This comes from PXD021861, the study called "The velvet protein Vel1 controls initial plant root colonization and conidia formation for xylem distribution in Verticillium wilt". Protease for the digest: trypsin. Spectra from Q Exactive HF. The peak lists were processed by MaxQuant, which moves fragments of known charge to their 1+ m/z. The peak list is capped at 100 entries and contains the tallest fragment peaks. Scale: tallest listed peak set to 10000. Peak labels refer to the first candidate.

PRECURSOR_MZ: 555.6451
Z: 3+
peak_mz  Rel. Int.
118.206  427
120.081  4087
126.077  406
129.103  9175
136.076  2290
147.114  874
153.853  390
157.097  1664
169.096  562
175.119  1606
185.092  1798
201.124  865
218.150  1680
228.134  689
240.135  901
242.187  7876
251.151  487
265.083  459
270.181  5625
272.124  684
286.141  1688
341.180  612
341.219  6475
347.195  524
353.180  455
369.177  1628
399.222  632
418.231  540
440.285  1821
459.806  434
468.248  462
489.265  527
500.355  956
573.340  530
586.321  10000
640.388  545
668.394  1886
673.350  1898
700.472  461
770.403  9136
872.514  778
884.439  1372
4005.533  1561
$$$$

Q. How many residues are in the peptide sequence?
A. Length: 16 residues.

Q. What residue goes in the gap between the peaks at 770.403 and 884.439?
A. The gap equals 114.036 and corresponds to asparagine (N), which has a residue mass of 114.043.

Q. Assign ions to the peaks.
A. y1 at 147.114; y2 at 218.150; y3 at 347.195; y4 at 418.231; y5 at 489.265; y6 at 586.321; y7 at 673.350; y8 at 770.403; y9 at 884.439; b1 at 157.097; b2 at 270.181; b3 at 341.219; b4 at 440.285; b6 at 668.394; y2-NH3 at 201.124; a1 at 129.103; a2 at 242.187; internal-PA at 169.096; internal-PS at 185.092; internal-LN at 228.134; internal-PAA at 240.135; internal-AAE at 272.124; internal-AVD at 286.141; internal-PSPA at 353.180; internal-PAAE at 369.177; internal-LAVD at 399.222

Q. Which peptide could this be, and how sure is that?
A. [Carbamidomethyl]-VLAVDLLNPSPAAEAK
Confidence: good

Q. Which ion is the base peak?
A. m/z 586.321: y6, the last 6 residues (PAAEAK), charge 1+.

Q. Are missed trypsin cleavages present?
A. No, none.

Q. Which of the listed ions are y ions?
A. y1, y2, y3, y4, y5, y6, y7, y8 and y9.

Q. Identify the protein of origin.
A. 40S ribosomal protein S27 (BJF96_g3731, A0A2J8CTE9), residues 2 to 17.